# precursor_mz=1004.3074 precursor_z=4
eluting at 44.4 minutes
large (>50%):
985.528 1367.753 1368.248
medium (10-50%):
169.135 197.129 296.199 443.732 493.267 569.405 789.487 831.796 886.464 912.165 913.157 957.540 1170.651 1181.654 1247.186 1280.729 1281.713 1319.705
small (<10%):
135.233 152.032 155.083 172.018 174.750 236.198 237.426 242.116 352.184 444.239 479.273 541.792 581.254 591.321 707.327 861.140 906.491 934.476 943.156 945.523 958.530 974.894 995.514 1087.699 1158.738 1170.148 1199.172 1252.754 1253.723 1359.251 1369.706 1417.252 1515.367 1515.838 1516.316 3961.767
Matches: {"ARQSMIAAGVPVVPGSPGPVDDLAQAEEIAGKIGYPVLIK": "high, 90%"}
Modified residues: none
Elemental formula: C180H297N47O54S
Monoisotopic mass: 4013.1660 Da
Cleavages seen: 11 of 39
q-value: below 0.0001
Protein match: Biotin carboxylase (DEACI_2501, A0A8S0WZR5)
Position in protein: 119-158
Assignments:
569.405 → y5
789.487 → y7
1087.699 → y10
1158.738 → y11
1170.148 → y22^2
1247.186 → y24^2
831.796 → y24^3
1367.753 → y27^2
912.165 → y27^3
1417.252 → y28^2
886.464 → b9
443.732 → b9^2
985.528 → b10
493.267 → b10^2
541.792 → b11^2
1181.654 → b12
591.321 → b12^2
1280.729 → b13
1281.713 → y25-H2O^2
957.540 → a10
155.083 → internal-PG
169.135 → internal-VP-CO
197.129 → internal-VP
242.116 → internal-PGS
296.199 → internal-VPV
1170.651 → y22^2+i
1368.248 → y27^2+i

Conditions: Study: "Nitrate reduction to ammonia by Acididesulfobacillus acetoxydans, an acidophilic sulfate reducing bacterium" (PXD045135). Organism(s): Acididesulfobacillus acetoxydans. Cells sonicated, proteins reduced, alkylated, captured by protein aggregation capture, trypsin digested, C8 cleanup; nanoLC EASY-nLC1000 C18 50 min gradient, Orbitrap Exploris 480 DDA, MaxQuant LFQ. Recorded for this sample: strain: DSM 29876; material: cells; medium: anoxic basal medium with glycerol and yeast extract; time: mid-exponential phase; treatment: sulfate as electron acceptor (20 mM sulfate). The digest was prepared with trypsin. Instrument and fragmentation method: Orbitrap Exploris 480, HCD.